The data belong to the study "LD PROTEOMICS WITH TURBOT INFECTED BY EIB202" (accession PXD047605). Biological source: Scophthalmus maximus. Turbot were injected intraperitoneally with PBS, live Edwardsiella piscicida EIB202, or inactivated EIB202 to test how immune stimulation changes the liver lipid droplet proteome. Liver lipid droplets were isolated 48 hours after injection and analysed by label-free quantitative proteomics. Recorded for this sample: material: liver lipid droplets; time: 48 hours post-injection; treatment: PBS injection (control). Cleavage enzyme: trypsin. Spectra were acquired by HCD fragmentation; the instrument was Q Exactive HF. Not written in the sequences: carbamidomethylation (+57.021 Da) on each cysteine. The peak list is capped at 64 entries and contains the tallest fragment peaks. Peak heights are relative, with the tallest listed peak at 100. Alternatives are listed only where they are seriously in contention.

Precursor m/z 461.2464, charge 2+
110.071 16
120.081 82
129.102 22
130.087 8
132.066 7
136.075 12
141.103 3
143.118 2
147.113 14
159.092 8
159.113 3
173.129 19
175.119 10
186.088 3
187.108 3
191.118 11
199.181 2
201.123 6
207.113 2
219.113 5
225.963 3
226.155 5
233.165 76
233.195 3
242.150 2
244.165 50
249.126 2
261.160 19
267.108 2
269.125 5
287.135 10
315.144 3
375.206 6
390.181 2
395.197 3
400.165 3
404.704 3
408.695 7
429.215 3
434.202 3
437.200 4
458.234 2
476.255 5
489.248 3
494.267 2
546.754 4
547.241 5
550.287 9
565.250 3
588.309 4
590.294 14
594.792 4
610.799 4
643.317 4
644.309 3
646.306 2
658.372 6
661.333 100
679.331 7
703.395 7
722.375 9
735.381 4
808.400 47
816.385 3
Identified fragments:
* 147.113 = y1+
* 244.165 = y2+
* 375.206 = y3+
* 476.255 = y4+
* 590.294 = y5+
* 661.333 = y6+
* 808.400 = y7+
* 404.704 = y7++
* 261.160 = b2+
* 129.102 = y1-H2O+
* 130.087 = y1-NH3+
* 226.155 = y2-H2O+
* 287.135 = y5-NH3++
* 643.317 = y6-H2O+
* 644.309 = y6-NH3+
* 429.215 = b4-NH3+
* 233.165 = a2+
* 186.088 = internal AN
* 191.118 = internal FA-CO
* 219.113 = internal FA
* 434.202 = internal FANT
* 120.081 = imm F
Top candidate: LFANTMPK (0.99)
Modified residues: none
Formula: C42H68N10O11S
Calculated monoisotopic mass: 920.4790 Da
Error: -0.8 ppm
Backbone bonds with an ion: 7 of 7
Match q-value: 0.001
Source protein: Dimethylglycine dehydrogenase, mitochondrial (DMGDH, A0A2U9B9R3)
Protein positions: 559-566
Protein's organism: Scophthalmus maximus
Measured neutral mass: 920.478 Da
Residues whose order the peaks leave open: none